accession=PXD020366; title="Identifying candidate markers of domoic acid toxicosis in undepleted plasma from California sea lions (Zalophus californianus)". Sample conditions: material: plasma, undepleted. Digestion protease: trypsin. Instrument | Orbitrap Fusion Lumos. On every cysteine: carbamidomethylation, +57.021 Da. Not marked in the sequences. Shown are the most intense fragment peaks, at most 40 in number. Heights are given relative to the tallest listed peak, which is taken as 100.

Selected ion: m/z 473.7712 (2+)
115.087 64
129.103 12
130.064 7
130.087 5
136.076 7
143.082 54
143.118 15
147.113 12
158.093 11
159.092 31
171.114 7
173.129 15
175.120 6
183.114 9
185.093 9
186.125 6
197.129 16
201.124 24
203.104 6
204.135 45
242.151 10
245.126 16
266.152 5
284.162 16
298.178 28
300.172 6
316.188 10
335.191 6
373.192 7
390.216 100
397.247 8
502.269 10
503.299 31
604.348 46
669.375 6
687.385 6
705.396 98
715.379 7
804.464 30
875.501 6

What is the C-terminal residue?
It is lysine (K).

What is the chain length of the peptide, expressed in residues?
It has 9 residues.

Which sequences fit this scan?
AAVTTLWGK (firm)

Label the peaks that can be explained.
  390.22 y3+
  705.40 y6+
  115.09 a2+
  143.08 b2+
  604.35 y5+
  204.14 y2+
  159.09 imm. W
  503.30 y4+
  804.46 y7+
  298.18 internal-TTL-H2O
  201.12 internal-VT
  143.12 internal-AV-CO
  173.13 internal-VT-CO
  147.11 y1+
  129.10 y1-H2O+
  242.15 b3+
  502.27 internal-TTLW
  316.19 internal-TTL
  185.09 internal-TT-H2O
  183.11 internal-VT-H2O
  373.19 y3-NH3+
  171.11 internal-AV
  203.10 internal-TT
  186.13 y2-H2O+
  875.50 y8+
  687.39 y6-H2O+
  300.17 internal-LW
  130.09 y1-NH3+

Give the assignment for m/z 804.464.
Identity of m/z 804.464: y7+ - the last 7 residues (VTTLWGK), charge 1+.

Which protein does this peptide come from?
Hemoglobin subunit beta (LOC113914336, A0A6J2BYC5), residues 10 to 18.